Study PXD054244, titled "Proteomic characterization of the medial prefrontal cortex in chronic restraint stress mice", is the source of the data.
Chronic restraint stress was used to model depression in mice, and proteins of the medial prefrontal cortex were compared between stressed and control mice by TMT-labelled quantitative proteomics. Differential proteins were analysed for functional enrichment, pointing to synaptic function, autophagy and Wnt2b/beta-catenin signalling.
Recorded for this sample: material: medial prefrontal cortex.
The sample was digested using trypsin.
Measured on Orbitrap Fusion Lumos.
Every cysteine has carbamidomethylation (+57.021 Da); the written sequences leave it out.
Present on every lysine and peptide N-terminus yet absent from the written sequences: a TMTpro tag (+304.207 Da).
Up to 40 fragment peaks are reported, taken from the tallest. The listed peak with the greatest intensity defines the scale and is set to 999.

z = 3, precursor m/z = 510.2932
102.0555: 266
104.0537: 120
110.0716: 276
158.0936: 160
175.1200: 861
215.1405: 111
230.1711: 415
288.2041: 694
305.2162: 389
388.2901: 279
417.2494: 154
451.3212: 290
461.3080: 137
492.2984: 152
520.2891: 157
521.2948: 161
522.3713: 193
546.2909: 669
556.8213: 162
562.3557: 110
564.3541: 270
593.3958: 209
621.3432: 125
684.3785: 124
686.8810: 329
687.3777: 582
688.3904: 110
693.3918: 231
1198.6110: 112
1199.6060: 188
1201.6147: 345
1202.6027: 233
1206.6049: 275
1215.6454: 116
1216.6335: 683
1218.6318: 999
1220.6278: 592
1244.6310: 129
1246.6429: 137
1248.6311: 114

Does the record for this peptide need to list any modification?
No, none.

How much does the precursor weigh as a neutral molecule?
Neutral mass = 3 × (m/z − 1.00728) = 1527.858 Da.

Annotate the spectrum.
175.1200: y1, 288.2041: y2, 417.2494: y3, 546.2909: y4, 492.2984: b3++, 556.8213: b4++, 621.3432: b5++, 158.0936: y1-NH3, 102.0555: imm E, 104.0537: imm M, 305.2162: intact tag

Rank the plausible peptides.
MKDEELR - firm

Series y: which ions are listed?
y1, y2, y3 and y4.

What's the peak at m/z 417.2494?
Ion: y3. m/z: 417.2494. Corresponds to the last 3 residues (ELR), charge 1+.

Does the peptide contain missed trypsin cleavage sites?
Yes, 1; the enzyme did not cut after K2.